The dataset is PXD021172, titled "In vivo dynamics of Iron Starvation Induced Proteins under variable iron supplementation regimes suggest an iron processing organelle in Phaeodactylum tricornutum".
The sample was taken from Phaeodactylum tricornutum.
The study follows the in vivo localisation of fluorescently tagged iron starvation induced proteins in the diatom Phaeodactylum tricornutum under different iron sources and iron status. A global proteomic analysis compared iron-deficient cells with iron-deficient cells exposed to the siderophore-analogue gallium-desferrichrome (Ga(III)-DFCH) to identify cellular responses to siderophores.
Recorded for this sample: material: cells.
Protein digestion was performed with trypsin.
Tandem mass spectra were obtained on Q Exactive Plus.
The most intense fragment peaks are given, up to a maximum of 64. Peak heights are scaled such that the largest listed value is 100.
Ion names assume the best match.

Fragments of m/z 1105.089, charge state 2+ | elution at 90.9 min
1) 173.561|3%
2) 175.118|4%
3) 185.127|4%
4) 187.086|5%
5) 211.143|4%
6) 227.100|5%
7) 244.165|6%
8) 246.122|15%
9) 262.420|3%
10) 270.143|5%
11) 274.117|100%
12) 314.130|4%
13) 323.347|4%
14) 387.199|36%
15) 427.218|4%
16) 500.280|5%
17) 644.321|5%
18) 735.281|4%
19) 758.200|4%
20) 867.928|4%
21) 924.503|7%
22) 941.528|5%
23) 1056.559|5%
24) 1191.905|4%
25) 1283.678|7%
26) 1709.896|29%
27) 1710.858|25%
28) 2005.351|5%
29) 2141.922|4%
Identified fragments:
244.165	y2+ +PK
644.321	y6+
941.528	y9+ +ALL
1056.559	y10+ +D
1283.678	y12+ +NL
1709.896	y16+
274.117	b2+ +SW
387.199	b3+ +I
500.280	b4+ +L
924.503	y9-NH3+
246.122	a2+
185.127	AL internal
211.143	LP internal
227.100	PE internal
427.218	LPES internal
What it could be:
- SWILPESLNLDALLVDDAPK 90%
Chemical formula: C101H161N23O32; Calculated mass: 2208.1678 Da; Backbone bonds with an ion: 8 of 19; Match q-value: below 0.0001; Species: Phaeodactylum tricornutum